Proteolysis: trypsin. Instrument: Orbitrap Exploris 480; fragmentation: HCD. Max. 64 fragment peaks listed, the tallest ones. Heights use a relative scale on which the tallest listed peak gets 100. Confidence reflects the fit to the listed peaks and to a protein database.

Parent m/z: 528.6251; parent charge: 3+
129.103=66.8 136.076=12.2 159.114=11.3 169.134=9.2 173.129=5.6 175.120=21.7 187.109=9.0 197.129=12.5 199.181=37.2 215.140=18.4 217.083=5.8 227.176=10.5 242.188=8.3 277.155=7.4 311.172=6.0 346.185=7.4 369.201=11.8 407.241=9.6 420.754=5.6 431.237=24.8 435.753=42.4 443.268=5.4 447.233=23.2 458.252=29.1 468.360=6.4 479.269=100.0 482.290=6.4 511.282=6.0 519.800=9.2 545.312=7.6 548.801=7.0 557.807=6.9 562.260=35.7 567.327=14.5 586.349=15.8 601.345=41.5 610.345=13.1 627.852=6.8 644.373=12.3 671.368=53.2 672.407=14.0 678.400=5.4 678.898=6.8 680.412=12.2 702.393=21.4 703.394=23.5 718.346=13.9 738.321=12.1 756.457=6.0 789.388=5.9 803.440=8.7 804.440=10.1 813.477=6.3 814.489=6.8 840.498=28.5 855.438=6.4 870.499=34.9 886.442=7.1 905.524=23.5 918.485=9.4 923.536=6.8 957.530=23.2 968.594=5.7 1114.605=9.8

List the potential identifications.
ELSVRIPAGVDTGNR
P(correct): 99%

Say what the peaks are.
175.12 y1, 215.14 a2, 346.19 y3, 447.23 y4, 562.26 y5, 567.33 b5-H2O, 627.85 y12++, 671.37 y13++, 680.41 b6-H2O, 718.35 y7, 789.39 y8, 886.44 y9, 905.52 b9-H2O, 923.54 b9
Likely interfering peptide: IIKLPVNTTAVNAAR, charge 3, m/z 527.66; its peaks: 227.18 b2, 431.24 y4, 468.36 b4, 601.35 y6, 702.39 y7, 803.44 y8